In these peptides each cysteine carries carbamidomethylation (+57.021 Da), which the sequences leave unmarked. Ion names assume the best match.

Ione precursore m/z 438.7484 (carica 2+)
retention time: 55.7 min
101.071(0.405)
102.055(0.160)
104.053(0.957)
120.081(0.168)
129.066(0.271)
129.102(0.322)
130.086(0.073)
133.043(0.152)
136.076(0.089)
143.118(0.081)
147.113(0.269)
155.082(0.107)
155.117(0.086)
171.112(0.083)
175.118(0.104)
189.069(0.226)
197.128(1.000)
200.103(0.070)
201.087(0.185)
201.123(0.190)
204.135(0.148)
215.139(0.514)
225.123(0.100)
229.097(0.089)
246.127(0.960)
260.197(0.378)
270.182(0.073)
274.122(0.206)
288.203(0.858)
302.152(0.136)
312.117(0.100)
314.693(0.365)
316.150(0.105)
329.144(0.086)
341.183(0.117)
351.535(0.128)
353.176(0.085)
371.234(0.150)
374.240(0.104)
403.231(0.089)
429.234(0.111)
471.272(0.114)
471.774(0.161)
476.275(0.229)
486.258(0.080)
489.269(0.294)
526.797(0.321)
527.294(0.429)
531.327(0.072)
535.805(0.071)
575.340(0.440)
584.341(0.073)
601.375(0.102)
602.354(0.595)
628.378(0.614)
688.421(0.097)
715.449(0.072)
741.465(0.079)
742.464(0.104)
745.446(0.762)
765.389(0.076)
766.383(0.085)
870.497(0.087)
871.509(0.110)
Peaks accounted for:
147.113	y1 +K
260.197	y2 +I
476.275	y4 +TD
575.340	y5 +V
688.421	y6 +I
745.446	y7 +G
189.069	b2 +MG
302.152	b3 +I
129.102	y1-H2O
130.086	y1-NH3
270.182	GIV internal
316.150	VTD internal
429.234	IVTD internal
104.053	immonium M
Proposed peptides:
#1 MGIVTDIK (confidence 99%)
Molecular formula: C38H69N9O12S
Calculated mass: 875.4786 Da
Precursor error: +4.1 ppm
Bond coverage: 6 of 7
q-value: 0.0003
From protein: Biopolymer transporter ExbD (DW712_06355, A0A139KNY0)
Location: 128-135
Organism: Bacteroides intestinalis
Neutral mass: 875.482 Da
Residues the ladder does not order: T5-D6
Likely also present: EIQAELPKDLR/3 at m/z 437.91, with y1 175.118, y2 288.203, y3 403.231, y4 531.327, y5 628.378, y6 741.465

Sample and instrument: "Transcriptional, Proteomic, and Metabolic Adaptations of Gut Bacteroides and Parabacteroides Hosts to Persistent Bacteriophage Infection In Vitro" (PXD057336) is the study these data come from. Enzyme used for proteolysis: trypsin. Instrument = Orbitrap Exploris 480; fragmentation = HCD.